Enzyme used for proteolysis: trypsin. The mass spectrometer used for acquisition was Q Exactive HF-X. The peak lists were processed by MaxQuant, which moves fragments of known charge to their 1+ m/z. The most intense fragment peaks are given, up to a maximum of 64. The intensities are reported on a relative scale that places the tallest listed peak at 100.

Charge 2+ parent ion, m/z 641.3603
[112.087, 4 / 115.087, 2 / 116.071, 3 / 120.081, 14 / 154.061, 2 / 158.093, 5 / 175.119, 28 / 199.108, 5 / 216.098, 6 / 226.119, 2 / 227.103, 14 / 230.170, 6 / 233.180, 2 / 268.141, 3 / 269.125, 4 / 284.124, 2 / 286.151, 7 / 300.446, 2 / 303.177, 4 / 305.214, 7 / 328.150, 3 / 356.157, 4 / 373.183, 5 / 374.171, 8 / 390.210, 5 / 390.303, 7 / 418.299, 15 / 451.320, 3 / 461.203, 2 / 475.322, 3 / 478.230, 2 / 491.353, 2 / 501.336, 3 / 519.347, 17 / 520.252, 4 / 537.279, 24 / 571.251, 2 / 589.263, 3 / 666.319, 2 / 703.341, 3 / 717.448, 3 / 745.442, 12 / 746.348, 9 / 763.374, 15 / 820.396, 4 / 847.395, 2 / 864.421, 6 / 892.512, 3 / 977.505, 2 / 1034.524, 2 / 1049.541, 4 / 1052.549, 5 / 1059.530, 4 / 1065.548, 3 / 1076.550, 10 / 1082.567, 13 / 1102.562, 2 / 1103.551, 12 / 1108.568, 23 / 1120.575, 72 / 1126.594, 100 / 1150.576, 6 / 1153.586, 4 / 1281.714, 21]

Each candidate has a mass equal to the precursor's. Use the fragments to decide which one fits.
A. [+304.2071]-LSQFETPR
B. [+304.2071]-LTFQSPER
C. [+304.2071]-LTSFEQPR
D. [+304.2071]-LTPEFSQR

(D)
Matching the b and y ions to the spectrum gives 3 for A, 5 for B, 5 for C and 11 for D.

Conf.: 99%
Fragment annotation: 175.119 [y1]; 537.279 [y4]; 1281.714 [precursor]; 519.347 [b2]; 763.374 [y6]; 418.299 [b1]; 120.081 [F immonium]; 745.442 [b4]; 746.348 [y6-NH3]; 374.171 [internal-PEF]; 305.214 [cleaved tag]; 390.303 [a1]; 286.151 [y2-NH3]; 864.421 [y7]; 158.093 [y1-NH3]; 373.183 [y3-NH3]; 390.210 [y3]; 303.177 [y2]; 112.087 [R-NH3 immonium]; 520.252 [y4-NH3]; 328.150 [internal-TPE]; 892.512 [b5]; 717.448 [a4]; 589.263 [internal-PEFSQ]; 501.336 [b2-H2O]; 461.203 [internal-PEFS]; 847.395 [y7-NH3]; 666.319 [y5]; 491.353 [a2]